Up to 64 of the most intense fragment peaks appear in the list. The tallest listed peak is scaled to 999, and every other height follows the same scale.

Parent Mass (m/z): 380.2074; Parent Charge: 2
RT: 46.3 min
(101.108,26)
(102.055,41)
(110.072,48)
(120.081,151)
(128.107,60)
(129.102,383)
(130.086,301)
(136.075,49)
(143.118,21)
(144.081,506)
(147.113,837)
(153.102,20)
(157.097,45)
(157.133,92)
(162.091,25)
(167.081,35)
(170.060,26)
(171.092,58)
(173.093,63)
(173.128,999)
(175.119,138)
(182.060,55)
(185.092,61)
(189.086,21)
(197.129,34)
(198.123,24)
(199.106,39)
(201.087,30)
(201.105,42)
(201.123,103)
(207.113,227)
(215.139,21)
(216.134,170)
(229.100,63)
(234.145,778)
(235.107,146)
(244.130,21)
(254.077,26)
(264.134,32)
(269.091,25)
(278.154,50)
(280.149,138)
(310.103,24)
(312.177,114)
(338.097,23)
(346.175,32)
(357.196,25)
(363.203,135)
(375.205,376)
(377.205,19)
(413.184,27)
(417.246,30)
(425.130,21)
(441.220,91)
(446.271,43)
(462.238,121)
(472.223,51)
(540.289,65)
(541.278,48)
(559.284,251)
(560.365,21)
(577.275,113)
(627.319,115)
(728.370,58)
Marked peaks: 101.11 immonium K, 129.10 y(1)-H2O, 130.09 y(1)-NH3, 147.11 y(1), 157.10 int(PS-CO), 167.08 int(PS-H2O), 173.13 a(2), 185.09 int(PS), 201.11 int(PM-CO), 201.12 b(2), 229.10 int(PM), 278.15 y(2), 280.15 y(5)^2, 357.20 y(3)-H2O, 375.21 y(3), 413.18 int(PSPM), 462.24 y(4), 541.28 y(5)-H2O
Rank 1: SIPSPMK [98%]
Error: +0.8 ppm | Cleavages seen: 5 of 6 | From protein: Cadherin-related family member 5 (Cdhr5, Q8VHF2) | Species: Mus musculus | Residues the ladder does not order: S1-I2

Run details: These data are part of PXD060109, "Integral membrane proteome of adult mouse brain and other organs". The specimen is from Mus musculus. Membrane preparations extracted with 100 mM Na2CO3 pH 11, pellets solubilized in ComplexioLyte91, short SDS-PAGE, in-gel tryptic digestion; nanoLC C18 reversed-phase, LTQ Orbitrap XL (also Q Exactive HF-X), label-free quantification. Conditions of this sample: genotype: wild type; material: intestine; extract: integral membrane fraction (carbonate-extracted); time: adult. Proteins were digested with trypsin.